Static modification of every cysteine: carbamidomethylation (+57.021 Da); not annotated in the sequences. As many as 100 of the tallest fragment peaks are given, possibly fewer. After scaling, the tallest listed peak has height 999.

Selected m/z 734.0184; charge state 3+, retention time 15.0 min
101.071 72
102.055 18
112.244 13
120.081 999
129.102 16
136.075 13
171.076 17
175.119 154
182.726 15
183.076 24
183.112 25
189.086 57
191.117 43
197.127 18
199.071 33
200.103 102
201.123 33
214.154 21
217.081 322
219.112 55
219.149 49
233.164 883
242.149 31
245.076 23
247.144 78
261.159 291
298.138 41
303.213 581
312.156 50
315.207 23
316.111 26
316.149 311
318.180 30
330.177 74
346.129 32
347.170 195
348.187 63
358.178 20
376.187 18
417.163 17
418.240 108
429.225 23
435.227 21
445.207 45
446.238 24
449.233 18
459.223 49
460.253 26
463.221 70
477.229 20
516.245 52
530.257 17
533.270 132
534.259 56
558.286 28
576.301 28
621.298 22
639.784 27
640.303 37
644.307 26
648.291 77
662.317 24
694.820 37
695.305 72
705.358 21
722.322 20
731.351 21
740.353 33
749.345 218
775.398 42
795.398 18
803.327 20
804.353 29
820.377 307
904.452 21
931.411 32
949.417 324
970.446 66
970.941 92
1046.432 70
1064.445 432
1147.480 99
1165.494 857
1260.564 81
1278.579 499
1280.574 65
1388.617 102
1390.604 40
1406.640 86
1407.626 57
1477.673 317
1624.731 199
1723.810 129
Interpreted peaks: y1 +R = 175.12; y2 +K = 303.21; y3 +D = 418.24; y4 +D = 533.27; y5 +D = 648.29; y6 +T = 749.35; y7 +A = 820.38; y8 +E = 949.42; y9 +D = 1064.45; y10 +T = 1165.49; y11 +L = 1278.58; y12 +Q = 1406.64; y13 +A = 1477.67; y14 +F = 1624.73; y15 +V = 1723.81; y17++ +SE = 970.45; b2 +FL = 261.16; b3 +S = 348.19; b4 +E = 477.23; b5 +V = 576.30; y4-NH3 = 516.25; y8-H2O = 931.41; y9-H2O = 1046.43; y10-H2O = 1147.48; y11-H2O = 1260.56; y12-H2O = 1388.62; y12-H2O++ = 694.82; y12-NH3++ = 695.31; y14-NH3++ = 804.35; b3-H2O = 330.18; b4-H2O = 459.22; b5-H2O = 558.29; b6-H2O = 705.36; b8-H2O = 904.45; a2 = 233.16; int(LS-H2O) = 183.11; int(SE-CO) = 189.09; int(FA-CO) = 191.12; int(SE-H2O) = 199.07; int(AQ) = 200.10; int(LS) = 201.12; int(QL-CO) = 214.15; int(SE) = 217.08; int(FA) = 219.11; int(VF-CO) = 219.15; int(QL) = 242.15; int(DE) = 245.08; int(VF) = 247.14; int(SEV-H2O) = 298.14; int(DEA) = 316.11; int(SEV) = 316.15; int(VFA) = 318.18; int(FAQ) = 347.17; int(EVF-H2O) = 358.18; int(EVF) = 376.19; int(TDEA) = 417.16; int(VFAQ) = 446.24; int(FAQL) = 460.25; int(SEVF) = 463.22; imm. Q = 101.07; imm. E = 102.06; imm. F = 120.08; y17++ isotope = 970.94
Leading candidate: FLSEVFAQLTDEATDDDKR (secure, 99%)
Modified residues: none | Error: +0.1 ppm | Intensity explained: 92% | Cleavages seen: 17 of 18 | Measured neutral mass: 2199.033 Da

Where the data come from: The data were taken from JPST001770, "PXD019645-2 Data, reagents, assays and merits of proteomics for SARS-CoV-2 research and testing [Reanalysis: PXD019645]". Cleavage enzyme: trypsin. MS/MS acquired on Orbitrap Fusion Lumos.